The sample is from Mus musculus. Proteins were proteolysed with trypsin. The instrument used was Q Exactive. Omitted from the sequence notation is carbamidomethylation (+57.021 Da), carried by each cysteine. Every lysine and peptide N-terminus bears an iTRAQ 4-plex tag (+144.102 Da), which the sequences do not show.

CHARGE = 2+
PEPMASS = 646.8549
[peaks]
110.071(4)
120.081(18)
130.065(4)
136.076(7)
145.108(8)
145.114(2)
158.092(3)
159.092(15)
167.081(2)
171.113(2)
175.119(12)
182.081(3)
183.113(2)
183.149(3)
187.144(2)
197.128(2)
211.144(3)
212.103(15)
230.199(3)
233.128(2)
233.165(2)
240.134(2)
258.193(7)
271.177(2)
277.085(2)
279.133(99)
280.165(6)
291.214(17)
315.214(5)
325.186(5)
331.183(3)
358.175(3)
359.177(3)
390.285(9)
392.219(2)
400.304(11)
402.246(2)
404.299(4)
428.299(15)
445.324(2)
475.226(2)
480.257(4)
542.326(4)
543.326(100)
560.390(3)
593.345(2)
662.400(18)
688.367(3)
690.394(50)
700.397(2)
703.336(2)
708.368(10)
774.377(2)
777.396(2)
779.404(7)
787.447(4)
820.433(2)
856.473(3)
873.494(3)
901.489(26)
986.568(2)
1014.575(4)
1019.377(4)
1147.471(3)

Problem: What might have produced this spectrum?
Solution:
1. LGLDFPNLPY, secure

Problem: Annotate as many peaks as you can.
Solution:
mz,ion
182.081,y1
279.133,y2
392.219,y3
258.193,b1
315.214,b2
428.299,b3
543.326,b4
690.394,b5
787.447,b6
901.489,b7
1014.575,b8
230.199,a1
400.304,a3
662.400,a5
873.494,a7
171.113,int GL
183.149,int LP-28
211.144,int LP
212.103,int PN
325.186,int PNL
120.081,imm F
136.076,imm Y
145.108,whole tag

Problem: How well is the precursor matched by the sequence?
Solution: A theoretical m/z of 646.8540 puts the error at +1.4 ppm.

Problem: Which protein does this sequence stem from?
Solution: Glutathione S-transferase Mu 3 (Gstm3, P19639), residues 53 to 62 (shared; other genes: 6).

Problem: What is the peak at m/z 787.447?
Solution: Peak at m/z 787.447, assigned b6: the first 6 residues (LGLDFP), charge 1+.